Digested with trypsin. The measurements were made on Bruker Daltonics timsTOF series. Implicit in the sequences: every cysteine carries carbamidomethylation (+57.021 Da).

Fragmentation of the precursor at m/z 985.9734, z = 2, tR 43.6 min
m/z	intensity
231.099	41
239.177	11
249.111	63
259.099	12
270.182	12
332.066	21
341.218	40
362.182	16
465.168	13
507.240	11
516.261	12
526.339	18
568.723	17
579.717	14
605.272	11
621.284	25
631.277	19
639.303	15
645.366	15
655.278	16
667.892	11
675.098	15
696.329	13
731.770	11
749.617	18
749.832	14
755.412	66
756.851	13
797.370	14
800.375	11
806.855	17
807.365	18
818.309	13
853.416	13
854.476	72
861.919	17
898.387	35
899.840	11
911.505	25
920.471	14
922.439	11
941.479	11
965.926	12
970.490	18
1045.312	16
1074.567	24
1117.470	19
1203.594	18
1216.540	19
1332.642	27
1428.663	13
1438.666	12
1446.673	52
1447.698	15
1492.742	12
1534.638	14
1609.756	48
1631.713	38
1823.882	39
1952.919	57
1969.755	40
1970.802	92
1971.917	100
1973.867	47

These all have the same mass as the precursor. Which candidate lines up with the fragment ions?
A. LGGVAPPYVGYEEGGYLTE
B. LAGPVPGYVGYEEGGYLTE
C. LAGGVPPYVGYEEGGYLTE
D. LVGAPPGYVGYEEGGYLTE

Result: D, LVGAPPGYVGYEEGGYLTE.

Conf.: 0.99
Fragment annotation:
231.099: y2-H2O
249.111: y2
270.182: b3
341.218: b4
507.240: y4-H2O
621.284: y6-H2O
639.303: y6
755.412: b8
854.476: b9
911.505: b10
1074.567: b11
1117.470: y10
1203.594: b12
1216.540: y11
1332.642: b13
1428.663: b15-H2O
1446.673: b15
1609.756: b16
1823.882: b18